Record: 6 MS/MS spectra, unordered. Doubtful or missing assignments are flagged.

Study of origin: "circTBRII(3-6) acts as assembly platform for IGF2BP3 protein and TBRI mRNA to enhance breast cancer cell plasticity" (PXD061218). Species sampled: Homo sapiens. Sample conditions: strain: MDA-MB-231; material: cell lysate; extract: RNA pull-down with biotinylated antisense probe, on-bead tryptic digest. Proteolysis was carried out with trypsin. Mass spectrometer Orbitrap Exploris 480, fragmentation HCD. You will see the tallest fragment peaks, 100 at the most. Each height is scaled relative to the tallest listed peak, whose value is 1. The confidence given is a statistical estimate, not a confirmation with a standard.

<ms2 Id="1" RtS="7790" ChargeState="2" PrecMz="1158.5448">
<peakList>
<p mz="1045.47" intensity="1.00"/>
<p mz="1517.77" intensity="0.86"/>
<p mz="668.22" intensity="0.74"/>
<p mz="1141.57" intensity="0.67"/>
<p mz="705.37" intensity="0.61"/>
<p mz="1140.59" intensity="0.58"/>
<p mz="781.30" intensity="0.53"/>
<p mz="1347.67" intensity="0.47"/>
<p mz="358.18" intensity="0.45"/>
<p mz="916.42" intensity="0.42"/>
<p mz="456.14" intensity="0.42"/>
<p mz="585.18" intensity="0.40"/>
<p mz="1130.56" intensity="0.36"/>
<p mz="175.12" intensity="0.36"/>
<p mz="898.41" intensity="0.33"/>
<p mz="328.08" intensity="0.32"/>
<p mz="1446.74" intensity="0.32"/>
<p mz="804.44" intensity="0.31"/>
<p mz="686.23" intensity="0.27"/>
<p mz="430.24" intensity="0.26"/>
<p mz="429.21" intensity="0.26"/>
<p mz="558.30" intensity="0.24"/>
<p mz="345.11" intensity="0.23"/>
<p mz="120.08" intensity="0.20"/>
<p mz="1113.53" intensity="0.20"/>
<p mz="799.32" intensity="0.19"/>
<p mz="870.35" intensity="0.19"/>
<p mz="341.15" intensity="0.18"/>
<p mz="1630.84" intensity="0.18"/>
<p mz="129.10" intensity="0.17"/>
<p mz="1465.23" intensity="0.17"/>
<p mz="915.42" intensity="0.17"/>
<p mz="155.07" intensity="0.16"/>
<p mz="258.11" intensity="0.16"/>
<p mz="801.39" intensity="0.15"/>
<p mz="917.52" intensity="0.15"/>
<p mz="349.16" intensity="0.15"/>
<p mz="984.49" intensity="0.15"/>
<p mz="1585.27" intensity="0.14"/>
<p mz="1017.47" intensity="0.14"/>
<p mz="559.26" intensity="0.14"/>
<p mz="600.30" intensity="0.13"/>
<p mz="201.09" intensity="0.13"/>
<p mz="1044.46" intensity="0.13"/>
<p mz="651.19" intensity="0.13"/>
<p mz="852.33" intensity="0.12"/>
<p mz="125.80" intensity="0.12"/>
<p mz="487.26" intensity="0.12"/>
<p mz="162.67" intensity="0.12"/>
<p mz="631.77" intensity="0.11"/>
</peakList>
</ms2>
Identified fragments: 120.08 [immonium F]; 175.12 [y1]; 328.08 [b3-17]; 345.11 [b3]; 429.21 [int. EWI]; 430.24 [y4]; 456.14 [b4]; 558.30 [y5]; 585.18 [b5]; 668.22 [b6-18]; 686.23 [b6]; 705.37 [y6]; 781.30 [b7-18]; 799.32 [b7]; 804.44 [y7]; 852.33 [b8-18]; 870.35 [b8]; 917.52 [y8]; 1347.67 [y11]; 1446.74 [y12]; 1517.77 [y13]; 1630.84 [y14]
Ranked matches:
  DNDQ[Ammonia-loss]ETIAVDEWIVFQSPAR - 40%
  DN[Ammonia-loss]DQETIAVDEWIVFQSPAR - 30%
Neutral mass: 2315.075 Da

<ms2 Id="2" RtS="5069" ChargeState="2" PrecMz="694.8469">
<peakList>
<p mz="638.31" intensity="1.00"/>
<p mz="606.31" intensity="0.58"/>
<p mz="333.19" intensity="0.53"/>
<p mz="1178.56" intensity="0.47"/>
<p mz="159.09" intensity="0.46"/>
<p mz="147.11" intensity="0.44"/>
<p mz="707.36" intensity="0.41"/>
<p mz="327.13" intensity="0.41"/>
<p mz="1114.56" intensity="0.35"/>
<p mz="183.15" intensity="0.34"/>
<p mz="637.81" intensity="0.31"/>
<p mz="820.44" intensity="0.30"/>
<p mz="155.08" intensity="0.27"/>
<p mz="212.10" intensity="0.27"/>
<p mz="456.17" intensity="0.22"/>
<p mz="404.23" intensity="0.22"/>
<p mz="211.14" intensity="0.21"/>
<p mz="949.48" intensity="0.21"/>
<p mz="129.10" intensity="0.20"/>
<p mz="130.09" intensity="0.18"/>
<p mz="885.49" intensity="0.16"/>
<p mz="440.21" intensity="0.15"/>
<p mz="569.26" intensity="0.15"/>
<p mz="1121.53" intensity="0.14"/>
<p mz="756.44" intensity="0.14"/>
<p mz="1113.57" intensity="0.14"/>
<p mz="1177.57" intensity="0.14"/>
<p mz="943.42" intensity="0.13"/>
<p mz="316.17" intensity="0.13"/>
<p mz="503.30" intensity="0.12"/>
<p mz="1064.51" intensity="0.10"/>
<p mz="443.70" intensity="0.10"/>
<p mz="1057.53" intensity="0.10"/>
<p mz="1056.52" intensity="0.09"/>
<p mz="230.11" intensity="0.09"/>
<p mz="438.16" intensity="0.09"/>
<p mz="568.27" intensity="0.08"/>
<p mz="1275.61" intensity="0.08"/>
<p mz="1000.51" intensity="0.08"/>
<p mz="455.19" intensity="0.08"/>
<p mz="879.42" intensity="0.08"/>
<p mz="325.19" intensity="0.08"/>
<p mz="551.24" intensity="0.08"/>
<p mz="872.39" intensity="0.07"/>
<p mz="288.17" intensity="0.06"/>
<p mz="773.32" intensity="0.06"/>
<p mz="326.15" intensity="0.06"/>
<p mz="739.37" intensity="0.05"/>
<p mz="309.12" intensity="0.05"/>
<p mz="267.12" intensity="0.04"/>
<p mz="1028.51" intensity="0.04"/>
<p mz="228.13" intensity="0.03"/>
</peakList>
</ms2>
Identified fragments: 129.10 [y1-18]; 130.09 [y1-17]; 147.11 [y1]; 155.08 [int. PG]; 159.09 [immonium W]; 183.15 [a2]; 211.14 [b2]; 212.10 [int. PGG]; 316.17 [y2-17]; 325.19 [b4]; 327.13 [int. PGGN[Deamidated]]; 333.19 [y2]; 404.23 [y3]; 440.21 [b5]; 456.17 [int. PGGN[Deamidated]E]; 503.30 [y4]; 551.24 [b6-18]; 569.26 [b6]; 606.31 [y12-64^2+]; 638.31 [y12^2+]; 707.36 [y6]; 739.37 [b8]; 756.44 [y7-64]; 820.44 [y7]; 885.49 [y8-64]; 949.48 [y8]; 1000.51 [y9-64]; 1057.53 [y10-64]; 1064.51 [y9]; 1114.56 [y11-64]; 1121.53 [y10]; 1178.56 [y11]; 1275.61 [y12]
Ranked matches:
  LPGGN[Deamidated]EIGM[Oxidation]VAWK - 99%
Modified residues: deamidation on N5 and oxidation on M9 | Precursor mass error: -1.0 ppm | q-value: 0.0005 | Neutral mass: 1387.679 Da | Order not fixed by the main ion series: none

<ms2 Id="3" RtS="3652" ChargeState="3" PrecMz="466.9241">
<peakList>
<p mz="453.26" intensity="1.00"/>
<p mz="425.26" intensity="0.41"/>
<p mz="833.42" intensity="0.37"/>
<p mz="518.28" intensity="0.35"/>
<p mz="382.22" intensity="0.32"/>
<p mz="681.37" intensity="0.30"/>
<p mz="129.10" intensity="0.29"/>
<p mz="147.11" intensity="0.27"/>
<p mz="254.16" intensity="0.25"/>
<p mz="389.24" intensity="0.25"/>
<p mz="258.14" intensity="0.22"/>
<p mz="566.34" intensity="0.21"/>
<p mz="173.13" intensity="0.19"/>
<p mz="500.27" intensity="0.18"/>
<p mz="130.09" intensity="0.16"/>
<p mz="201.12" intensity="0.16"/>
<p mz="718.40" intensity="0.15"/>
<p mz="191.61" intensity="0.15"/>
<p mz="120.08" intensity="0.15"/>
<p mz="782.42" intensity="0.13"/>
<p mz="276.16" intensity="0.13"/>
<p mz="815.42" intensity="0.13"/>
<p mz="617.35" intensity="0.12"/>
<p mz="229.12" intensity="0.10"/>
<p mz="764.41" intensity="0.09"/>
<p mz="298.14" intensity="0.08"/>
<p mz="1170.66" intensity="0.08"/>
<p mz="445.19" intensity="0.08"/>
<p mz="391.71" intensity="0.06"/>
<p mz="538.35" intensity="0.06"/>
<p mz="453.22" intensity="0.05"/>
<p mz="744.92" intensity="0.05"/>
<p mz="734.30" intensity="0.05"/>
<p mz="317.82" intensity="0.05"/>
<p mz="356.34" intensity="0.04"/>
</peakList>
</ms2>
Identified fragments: 129.10 [y1-18]; 130.09 [y1-17]; 147.11 [y1]; 173.13 [int. TV-28]; 191.61 [b3^2+]; 201.12 [int. TV]; 229.12 [int. LD]; 254.16 [b2]; 258.14 [y2-18]; 276.16 [y2]; 382.22 [b3]; 389.24 [y3]; 391.71 [b7^2+]; 425.26 [a4]; 445.19 [int. DTVE]; 453.26 [b4]; 500.27 [y4-18]; 518.28 [y4]; 538.35 [a5]; 566.34 [b5]; 617.35 [y5]; 681.37 [b6]; 718.40 [y6]; 764.41 [b7-18]; 782.42 [b7]; 833.42 [y7]
Ranked matches:
  RPQALDTVELEK - 99%
Modified residues: none | Precursor mass error: -0.7 ppm | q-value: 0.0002 | Neutral mass: 1397.750 Da | Order not fixed by the main ion series: R1-P2

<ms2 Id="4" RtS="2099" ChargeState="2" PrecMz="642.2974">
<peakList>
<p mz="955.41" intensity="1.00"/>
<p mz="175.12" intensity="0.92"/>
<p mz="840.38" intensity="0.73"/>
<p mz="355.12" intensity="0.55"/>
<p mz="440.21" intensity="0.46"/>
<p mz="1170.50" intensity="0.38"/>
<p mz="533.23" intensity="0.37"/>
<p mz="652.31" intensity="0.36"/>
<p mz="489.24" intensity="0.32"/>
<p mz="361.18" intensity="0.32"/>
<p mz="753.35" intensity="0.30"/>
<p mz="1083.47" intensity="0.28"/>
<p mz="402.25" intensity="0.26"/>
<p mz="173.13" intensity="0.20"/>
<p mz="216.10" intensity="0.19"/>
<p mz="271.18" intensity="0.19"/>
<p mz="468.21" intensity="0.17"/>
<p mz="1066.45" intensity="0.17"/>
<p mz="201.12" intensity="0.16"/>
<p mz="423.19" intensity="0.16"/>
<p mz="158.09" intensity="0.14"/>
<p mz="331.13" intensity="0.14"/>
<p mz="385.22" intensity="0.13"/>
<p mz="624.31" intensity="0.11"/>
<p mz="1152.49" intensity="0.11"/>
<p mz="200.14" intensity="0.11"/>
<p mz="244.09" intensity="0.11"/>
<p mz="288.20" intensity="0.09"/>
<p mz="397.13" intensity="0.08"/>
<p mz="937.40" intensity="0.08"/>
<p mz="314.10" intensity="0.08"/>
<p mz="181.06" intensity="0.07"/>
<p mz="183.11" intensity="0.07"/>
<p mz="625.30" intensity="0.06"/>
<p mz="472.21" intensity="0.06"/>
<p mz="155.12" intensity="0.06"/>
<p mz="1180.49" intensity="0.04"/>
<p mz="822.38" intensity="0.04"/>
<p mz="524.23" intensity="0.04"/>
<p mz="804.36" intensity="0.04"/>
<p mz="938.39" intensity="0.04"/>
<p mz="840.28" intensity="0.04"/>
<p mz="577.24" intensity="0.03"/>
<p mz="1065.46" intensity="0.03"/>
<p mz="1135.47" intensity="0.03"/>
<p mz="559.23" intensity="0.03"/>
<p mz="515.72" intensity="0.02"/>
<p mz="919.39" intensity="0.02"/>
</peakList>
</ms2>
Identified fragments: 158.09 [y1-17]; 173.13 [a2]; 175.12 [y1]; 183.11 [b2-18]; 201.12 [b2]; 216.10 [int. SQ]; 244.09 [int. QD]; 331.13 [int. SQD]; 361.18 [y3]; 472.21 [y4-17]; 489.24 [y4]; 533.23 [y9-18^2+]; 577.24 [y10-17^2+]; 652.31 [y5]; 753.35 [y6]; 822.38 [y7-18]; 840.38 [y7]; 937.40 [y8-18]; 938.39 [y8-17]; 955.41 [y8]; 1065.46 [y9-18]; 1066.45 [y9-17]; 1083.47 [y9]; 1152.49 [y10-18]; 1170.50 [y10]
Ranked matches:
  LSQDSTYQGER - 99%
Modified residues: none | Precursor mass error: +1.0 ppm | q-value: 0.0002 | Neutral mass: 1282.580 Da | Order not fixed by the main ion series: G9-E10

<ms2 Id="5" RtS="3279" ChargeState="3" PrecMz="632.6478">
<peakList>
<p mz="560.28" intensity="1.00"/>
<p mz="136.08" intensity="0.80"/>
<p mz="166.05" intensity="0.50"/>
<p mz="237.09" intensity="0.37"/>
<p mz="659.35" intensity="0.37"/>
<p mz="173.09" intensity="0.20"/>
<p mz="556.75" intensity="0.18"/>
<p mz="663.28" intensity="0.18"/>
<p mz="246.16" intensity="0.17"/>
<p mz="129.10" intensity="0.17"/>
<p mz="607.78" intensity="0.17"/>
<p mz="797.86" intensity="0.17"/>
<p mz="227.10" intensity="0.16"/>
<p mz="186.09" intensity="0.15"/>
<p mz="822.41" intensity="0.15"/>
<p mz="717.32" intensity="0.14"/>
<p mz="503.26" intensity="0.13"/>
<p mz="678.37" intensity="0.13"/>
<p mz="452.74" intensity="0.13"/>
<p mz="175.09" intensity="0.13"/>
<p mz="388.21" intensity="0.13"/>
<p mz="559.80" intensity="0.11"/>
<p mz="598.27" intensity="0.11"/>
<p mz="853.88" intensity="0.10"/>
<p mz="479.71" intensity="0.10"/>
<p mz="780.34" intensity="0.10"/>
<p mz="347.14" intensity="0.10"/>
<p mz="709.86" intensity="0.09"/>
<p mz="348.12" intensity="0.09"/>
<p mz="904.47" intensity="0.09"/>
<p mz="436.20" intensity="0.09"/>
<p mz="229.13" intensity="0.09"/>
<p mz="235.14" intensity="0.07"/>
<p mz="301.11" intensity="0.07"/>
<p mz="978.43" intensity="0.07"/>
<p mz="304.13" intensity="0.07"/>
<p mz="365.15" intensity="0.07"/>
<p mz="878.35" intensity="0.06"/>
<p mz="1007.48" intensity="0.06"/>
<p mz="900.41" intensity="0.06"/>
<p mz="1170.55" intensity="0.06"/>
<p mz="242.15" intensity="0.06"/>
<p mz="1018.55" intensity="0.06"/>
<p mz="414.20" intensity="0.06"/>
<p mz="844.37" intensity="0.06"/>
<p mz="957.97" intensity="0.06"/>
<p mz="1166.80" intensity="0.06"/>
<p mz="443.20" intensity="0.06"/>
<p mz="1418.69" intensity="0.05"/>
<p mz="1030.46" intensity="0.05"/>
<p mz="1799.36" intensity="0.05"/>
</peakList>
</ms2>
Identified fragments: 166.05 [y1]; 173.09 [y2-64]; 237.09 [y2]; 301.11 [int. DGQ]; 347.14 [y3-18]; 348.12 [y3-17]; 365.15 [y3]; 388.21 [b7^2+]; 414.20 [int. DGQI]; 452.74 [b8^2+]; 559.80 [b10^2+]; 678.37 [b6]; 709.86 [b13^2+]; 904.47 [b8]
Ranked matches:
  KIHNANPELTDGQIQAM[Oxidation] - 99%
Modified residues: oxidation on M17 | Precursor mass error: +0.5 ppm | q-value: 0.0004 | Neutral mass: 1894.922 Da | Order not fixed by the main ion series: K1-N6, L9-T10, D11-Q13

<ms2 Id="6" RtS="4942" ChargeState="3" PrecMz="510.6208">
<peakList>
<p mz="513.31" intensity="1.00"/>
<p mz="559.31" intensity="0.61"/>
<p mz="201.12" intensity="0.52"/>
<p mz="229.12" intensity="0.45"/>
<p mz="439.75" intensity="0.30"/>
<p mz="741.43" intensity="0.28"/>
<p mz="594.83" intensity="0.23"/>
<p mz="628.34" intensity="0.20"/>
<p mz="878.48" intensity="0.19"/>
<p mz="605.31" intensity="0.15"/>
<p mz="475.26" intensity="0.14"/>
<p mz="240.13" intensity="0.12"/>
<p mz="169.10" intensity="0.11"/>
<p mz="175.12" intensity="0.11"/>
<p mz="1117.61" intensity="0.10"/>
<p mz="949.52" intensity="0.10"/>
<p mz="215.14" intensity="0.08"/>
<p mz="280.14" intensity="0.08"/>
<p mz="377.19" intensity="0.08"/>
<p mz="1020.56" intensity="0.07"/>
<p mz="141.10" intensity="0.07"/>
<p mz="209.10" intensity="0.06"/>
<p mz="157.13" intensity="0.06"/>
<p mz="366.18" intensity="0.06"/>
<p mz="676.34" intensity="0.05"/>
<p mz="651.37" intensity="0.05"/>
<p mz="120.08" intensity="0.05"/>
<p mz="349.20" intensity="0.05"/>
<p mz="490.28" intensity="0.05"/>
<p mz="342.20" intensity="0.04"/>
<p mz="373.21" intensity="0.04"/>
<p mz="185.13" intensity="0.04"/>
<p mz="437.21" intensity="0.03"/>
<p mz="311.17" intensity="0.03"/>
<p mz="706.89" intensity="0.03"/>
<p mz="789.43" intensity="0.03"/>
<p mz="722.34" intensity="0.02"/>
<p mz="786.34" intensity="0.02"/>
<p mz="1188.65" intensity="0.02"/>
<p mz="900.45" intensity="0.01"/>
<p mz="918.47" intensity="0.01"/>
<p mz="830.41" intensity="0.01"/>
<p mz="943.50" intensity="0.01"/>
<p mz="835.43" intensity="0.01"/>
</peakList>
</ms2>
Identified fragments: 141.10 [int. AP-28]; 157.13 [int. IA-28]; 169.10 [int. AP]; 175.12 [y1]; 185.13 [int. IA]; 201.12 [a2]; 209.10 [int. AH]; 229.12 [b2]; 240.13 [int. APA]; 280.14 [int. AAH]; 311.17 [int. APAA]; 342.20 [b3]; 366.18 [int. HLD]; 377.19 [int. PAAH]; 437.21 [int. AHLD]; 439.75 [y7^2+]; 475.26 [y8^2+]; 490.28 [int. PAAHL]; 513.31 [y4]; 559.31 [y10^2+]; 594.83 [y11^2+]; 605.31 [int. PAAHLD]; 628.34 [y5]; 651.37 [y12^2+]; 706.89 [y13-18^2+]; 741.43 [y6]; 789.43 [b8]; 878.48 [y7]; 949.52 [y8]; 1020.56 [y9]; 1117.61 [y10]; 1188.65 [y11]
Ranked matches:
  VEIAPAAHLDPQLR - 99%
Modified residues: none | Precursor mass error: +2.9 ppm | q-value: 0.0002 | Neutral mass: 1528.841 Da | Order not fixed by the main ion series: V1-E2, P11-L13